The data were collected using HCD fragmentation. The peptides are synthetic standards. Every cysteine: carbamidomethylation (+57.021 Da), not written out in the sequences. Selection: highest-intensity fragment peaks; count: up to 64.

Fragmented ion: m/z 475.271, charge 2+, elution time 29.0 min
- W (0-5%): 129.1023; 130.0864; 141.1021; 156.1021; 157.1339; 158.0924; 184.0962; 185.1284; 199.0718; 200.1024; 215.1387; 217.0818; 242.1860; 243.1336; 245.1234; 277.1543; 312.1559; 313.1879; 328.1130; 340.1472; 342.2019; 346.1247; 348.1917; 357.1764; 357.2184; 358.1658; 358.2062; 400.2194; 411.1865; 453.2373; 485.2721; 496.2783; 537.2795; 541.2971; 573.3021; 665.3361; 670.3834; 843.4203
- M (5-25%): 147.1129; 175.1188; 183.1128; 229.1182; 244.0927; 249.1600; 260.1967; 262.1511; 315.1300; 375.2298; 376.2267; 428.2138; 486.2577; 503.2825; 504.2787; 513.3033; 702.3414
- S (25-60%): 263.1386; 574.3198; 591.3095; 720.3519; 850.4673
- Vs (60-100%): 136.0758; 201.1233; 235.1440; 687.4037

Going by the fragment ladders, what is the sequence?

Neutral mass 948.527 Da (precursor m/z 475.271, 2+).

y series, reading in from the C-terminus, initial value water plus a proton (19.018):
y1 147.1129: +128.0951 = K
y2 260.1967: +113.0838 = L/I
y4 503.2825: +243.0858 = a gap that may be D + Q, or E + N, or G + W (this step gives no order)
y5 574.3198: +71.0373 = A
y6 687.4037: +113.0839 = L/I
y7 850.4673: +163.0636 = Y
Last y ion to MH+: 99.07 = V

In the b series, reading runs from the N-terminus and begins at a proton (1.007):
b2 263.1386: +262.1313 = a gap that may be V + Y (this step gives no order)
b3 376.2267: +113.0881 = L/I

From these steps alone: VYLA(243.0858 Da)LK. Mass does not tell L from I, so L stands for either.

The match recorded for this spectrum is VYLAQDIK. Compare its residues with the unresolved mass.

QD weighs 243.086, for the gap of 243.0858.
Peptide mass: 948.528 Da (calculated).

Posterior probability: 0.99
Fragment ions: 129.1023 -> y(1)-18, 130.0864 -> y(1)-17, 136.0758 -> immonium Y, 147.1129 -> y(1), 157.1339 -> internal-LA-28, 185.1284 -> internal-LA, 200.1024 -> internal-AQ, 201.1233 -> internal-DI-28, 229.1182 -> internal-DI, 235.1440 -> a(2), 242.1860 -> y(2)-18, 244.0927 -> internal-QD, 249.1600 -> internal-YL-28, 260.1967 -> y(2), 263.1386 -> b(2), 277.1543 -> internal-YL, 313.1879 -> internal-LAQ, 315.1300 -> internal-AQD, 348.1917 -> internal-YLA, 357.1764 -> internal-QDI, 376.2267 -> b(3), 428.2138 -> internal-LAQD, 485.2721 -> y(4)-18, 486.2577 -> y(4)-17, 503.2825 -> y(4), 574.3198 -> y(5), 670.3834 -> y(6)-17, 687.4037 -> y(6), 850.4673 -> y(7)